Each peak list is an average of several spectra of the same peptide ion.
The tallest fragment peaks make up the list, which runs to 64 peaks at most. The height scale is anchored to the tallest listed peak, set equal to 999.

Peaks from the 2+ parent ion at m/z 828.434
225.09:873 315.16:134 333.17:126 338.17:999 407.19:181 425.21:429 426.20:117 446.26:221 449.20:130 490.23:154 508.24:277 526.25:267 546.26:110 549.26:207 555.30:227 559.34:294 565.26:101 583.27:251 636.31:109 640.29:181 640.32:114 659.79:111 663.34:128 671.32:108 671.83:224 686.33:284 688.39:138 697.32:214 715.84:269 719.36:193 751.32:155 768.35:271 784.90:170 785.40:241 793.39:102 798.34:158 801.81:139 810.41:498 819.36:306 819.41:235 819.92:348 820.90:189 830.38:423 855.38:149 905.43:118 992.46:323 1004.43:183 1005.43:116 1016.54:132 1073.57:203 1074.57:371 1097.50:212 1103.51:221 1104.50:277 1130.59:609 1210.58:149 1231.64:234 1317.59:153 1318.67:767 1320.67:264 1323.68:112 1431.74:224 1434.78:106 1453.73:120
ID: SHISTGGGASLELLEGK 0.99
Mods: none
Formula: C70H118N20O26
Cleavages seen: 14 of 16
Order not shown by the fragments: E15-K17
Fragment annotation: 338.17 -> b3; 225.09 -> b2; 1318.67 -> y14; 1130.59 -> y12; 425.21 -> b4; 819.92 -> precursor-NH3(2+); 559.34 -> y5; 508.24 -> b5-H2O; 768.35 -> b9; 526.25 -> b5; 583.27 -> b6; 785.40 -> y16(2+)+i; 819.41 -> precursor-H2O(2+); 1231.64 -> y13; 1431.74 -> y15; 446.26 -> y4; 697.32 -> b8; 1097.50 -> b12; 549.26 -> b12(2+); 1073.57 -> y11; 640.29 -> b7; 407.19 -> b4-H2O; 784.90 -> y16(2+); 855.38 -> b10; 1210.58 -> b13; 688.39 -> y6; 315.16 -> y3-H2O; 1016.54 -> y10; 333.17 -> y3; 1323.68 -> b14; 565.26 -> b6-H2O

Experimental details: Sample source (organism): Zea mays. Ions fragmented via CID.